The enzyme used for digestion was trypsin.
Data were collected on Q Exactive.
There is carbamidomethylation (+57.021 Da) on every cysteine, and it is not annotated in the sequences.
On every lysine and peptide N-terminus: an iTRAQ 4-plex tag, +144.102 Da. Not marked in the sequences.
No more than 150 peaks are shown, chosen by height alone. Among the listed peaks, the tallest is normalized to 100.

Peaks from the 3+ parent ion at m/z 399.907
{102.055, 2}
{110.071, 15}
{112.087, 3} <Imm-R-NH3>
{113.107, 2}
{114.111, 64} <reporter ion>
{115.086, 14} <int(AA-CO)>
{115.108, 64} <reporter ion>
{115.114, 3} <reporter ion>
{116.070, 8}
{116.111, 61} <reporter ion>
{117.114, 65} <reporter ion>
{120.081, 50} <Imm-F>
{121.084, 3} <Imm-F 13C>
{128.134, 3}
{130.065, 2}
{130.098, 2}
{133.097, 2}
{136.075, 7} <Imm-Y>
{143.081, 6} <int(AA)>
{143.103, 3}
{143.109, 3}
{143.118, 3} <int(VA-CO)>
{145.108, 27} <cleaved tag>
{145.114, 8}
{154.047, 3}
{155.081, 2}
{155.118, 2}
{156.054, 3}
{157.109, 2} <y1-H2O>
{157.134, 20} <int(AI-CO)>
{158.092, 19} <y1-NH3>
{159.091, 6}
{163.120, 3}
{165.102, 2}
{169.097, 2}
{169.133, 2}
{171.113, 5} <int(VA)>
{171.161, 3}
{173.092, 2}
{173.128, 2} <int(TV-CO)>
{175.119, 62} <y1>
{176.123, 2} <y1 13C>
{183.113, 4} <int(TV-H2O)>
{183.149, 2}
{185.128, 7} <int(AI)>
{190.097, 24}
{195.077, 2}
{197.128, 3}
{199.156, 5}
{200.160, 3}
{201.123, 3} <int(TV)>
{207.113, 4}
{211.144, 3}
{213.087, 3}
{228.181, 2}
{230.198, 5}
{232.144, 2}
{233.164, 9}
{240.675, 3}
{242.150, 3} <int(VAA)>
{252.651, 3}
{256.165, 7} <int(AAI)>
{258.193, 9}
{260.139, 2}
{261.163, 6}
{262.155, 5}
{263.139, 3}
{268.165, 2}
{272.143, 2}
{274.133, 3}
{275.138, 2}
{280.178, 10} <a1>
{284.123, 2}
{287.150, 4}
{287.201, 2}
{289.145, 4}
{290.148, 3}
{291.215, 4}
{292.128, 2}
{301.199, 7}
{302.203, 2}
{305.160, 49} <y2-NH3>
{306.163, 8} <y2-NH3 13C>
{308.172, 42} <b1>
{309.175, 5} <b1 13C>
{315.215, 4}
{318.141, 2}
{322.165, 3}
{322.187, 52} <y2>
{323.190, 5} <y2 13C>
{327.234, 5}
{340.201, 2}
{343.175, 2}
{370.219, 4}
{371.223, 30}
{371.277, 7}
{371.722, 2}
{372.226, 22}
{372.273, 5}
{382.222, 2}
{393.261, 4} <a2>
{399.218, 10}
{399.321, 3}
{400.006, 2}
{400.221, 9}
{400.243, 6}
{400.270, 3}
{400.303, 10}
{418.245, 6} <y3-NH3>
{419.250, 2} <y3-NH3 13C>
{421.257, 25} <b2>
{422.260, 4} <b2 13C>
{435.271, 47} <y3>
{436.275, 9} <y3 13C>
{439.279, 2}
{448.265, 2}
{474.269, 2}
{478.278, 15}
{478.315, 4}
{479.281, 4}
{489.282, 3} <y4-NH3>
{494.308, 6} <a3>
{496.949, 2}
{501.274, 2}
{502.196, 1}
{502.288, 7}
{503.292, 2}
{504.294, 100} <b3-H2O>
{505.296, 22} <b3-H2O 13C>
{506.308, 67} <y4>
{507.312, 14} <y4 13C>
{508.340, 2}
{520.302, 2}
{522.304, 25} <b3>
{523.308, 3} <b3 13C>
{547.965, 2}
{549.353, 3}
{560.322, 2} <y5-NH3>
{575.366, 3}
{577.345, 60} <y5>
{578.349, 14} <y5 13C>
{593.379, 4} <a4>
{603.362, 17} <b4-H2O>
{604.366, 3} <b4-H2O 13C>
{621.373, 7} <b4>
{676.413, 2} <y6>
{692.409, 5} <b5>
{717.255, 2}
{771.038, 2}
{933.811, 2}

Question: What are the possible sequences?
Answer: YLTVAAIFR
Posterior probability: 0.99
Lower-ranked matches: none close

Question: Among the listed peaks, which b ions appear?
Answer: b1, b2, b3, b4 and b5.

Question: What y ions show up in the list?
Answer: y1, y2, y3, y4, y5 and y6.

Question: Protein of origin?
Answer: Tubulin beta-2A chain (Tubb2a, Q7TMM9), residues 310 to 318 (other genes whose proteins hold it: 1).

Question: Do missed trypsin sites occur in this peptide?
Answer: No, none.